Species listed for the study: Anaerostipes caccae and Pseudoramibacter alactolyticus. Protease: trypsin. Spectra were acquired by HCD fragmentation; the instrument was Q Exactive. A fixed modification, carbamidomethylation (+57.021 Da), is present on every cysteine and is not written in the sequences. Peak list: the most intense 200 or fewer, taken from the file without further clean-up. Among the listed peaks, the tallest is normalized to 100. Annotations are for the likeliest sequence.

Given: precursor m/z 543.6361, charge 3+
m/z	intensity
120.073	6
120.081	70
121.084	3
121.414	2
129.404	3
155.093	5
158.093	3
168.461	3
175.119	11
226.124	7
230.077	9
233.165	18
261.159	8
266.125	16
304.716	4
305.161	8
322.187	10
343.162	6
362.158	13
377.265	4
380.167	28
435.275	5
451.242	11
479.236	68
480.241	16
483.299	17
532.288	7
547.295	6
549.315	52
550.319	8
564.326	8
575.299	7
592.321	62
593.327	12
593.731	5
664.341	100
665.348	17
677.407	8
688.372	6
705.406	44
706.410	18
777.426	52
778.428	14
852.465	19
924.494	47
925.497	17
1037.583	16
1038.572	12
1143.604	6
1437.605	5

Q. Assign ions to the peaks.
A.
175.12: y1
322.19: y2
435.28: y3
549.32: y4
664.34: y5
777.43: y6
924.49: y7
1037.58: y8
266.13: b2
380.17: b3
479.24: b4
592.32: b5
705.41: b6
852.47: b7
158.09: y1-NH3
305.16: y2-NH3
532.29: y4-NH3
362.16: b3-H2O
575.30: b5-NH3
688.37: b6-NH3
451.24: a4
564.33: a5
677.41: a6
230.08: DN internal
233.17: LF-CO internal
261.16: LF internal
343.16: IDN internal
120.08: imm F
121.08: imm F+i
480.24: b4+i
550.32: y4+i
593.33: b5+i
665.35: y5+i
706.41: b6+i
778.43: y6+i
925.50: y7+i

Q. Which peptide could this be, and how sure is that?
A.
- HQNVLLFIDNIFR | 99%

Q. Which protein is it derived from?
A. ATP synthase subunit beta (atpD, B0MJ77, Anaerostipes caccae), residues 236 to 248 (shared; other genes: 1).

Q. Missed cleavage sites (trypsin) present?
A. It has none.

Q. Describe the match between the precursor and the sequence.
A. A theoretical m/z of 543.6351 puts the error at +1.8 ppm.